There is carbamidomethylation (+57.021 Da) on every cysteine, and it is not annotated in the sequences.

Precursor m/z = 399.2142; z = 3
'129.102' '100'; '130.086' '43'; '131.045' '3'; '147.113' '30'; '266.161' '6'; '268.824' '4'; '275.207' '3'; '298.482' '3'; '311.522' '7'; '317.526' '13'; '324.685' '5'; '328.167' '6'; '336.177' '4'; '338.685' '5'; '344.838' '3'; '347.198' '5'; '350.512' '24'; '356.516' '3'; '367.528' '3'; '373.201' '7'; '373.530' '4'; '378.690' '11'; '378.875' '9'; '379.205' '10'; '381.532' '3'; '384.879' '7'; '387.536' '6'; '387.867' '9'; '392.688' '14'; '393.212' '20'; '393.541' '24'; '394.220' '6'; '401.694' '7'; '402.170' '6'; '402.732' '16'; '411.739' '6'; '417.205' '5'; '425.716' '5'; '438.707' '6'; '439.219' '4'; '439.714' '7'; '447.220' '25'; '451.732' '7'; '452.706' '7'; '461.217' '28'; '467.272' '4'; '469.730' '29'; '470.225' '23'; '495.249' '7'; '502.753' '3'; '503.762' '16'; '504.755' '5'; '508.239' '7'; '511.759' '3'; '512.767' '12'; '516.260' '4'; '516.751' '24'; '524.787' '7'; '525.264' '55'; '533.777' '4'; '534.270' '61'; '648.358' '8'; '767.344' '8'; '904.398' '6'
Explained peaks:
147.11: y1
275.21: y2
317.53: y7+++
131.05: b1
402.17: b3
328.17: b5++
392.69: b6++
461.22: b7++
525.26: b8++
129.10: y1-H2O
130.09: y1-NH3
467.27: y7-NH3++
524.79: y8-NH3++
767.34: b6-NH3
904.40: b7-NH3
452.71: b7-NH3++
516.26: b8-H2O++
516.75: b8-NH3++
393.21: parent-H2O+++
393.54: parent-NH3+++
648.36: internal PREHK
Suggested sequence: [Carbamyl]-SDRPREHKK
ID confidence: fair
Observed mass: 1194.621 Da

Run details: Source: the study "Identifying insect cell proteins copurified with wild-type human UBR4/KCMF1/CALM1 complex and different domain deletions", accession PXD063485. The sample derives from Trichoplusia ni. Sample details: strain: High Five cells; material: purified recombinant human UBR4/KCMF1/CALM1 complex with copurified insect proteins; extract: HisTrap affinity and size-exclusion purification. Protease: trypsin. The spectra come from Orbitrap Exploris 480, and fragmentation was by HCD.